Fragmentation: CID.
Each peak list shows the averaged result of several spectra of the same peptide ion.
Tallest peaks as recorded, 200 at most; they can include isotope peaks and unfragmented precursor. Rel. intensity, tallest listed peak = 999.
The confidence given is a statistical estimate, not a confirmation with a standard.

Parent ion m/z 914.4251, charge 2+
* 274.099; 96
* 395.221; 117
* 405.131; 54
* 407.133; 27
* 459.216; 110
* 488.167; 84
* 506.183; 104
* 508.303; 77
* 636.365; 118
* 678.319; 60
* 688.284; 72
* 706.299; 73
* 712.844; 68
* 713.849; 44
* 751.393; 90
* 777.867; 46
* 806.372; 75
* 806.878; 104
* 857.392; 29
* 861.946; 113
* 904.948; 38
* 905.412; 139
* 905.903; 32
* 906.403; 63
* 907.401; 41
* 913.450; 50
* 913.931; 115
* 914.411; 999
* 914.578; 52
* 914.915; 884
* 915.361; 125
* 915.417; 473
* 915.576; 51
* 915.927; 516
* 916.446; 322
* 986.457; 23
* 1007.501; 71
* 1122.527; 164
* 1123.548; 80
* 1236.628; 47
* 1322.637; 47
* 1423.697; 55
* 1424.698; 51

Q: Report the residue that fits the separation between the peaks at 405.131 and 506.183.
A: Measured gap 101.052 versus residue mass 101.048: a match to threonine (T).

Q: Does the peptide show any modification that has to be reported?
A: No.

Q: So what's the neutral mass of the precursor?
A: In daltons, 1826.836, from (m/z − 1.00728) × 2.

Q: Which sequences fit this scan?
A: {"SEGMTSLDQQDQLFTK": "99%"}

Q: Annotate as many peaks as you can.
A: 914.411 [p 2+], 914.915 [p 2+ M+1], 915.927 [p 2+ M+3], 915.417 [p 2+ M+2], 1122.527 [y9], 905.412 [p-H2O 2+], 636.365 [y5], 395.221 [y3], 806.878 [y14 2+ M+1], 506.183 [b5], 274.099 [b3], 751.393 [y6], 488.167 [b5-H2O], 1123.548 [y9 M+1], 508.303 [y4], 806.372 [y14 2+], 706.299 [b7], 688.284 [b7-H2O], 1007.501 [y8], 906.403 [p-H2O 2+ M+2], 1423.697 [y12], 405.131 [b4], 1424.698 [y12 M+1], 1322.637 [y11], 777.867 [y13 2+], 905.903 [p-H2O 2+ M+1]

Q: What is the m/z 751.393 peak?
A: The peak at m/z 751.393 is the ion y6, which here means the last 6 residues (DQLFTK), charge 1+.

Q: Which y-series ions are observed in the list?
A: y3, y4, y5, y6, y8, y9, y11, y12, y13 and y14.

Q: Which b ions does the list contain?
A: b3, b4, b5 and b7.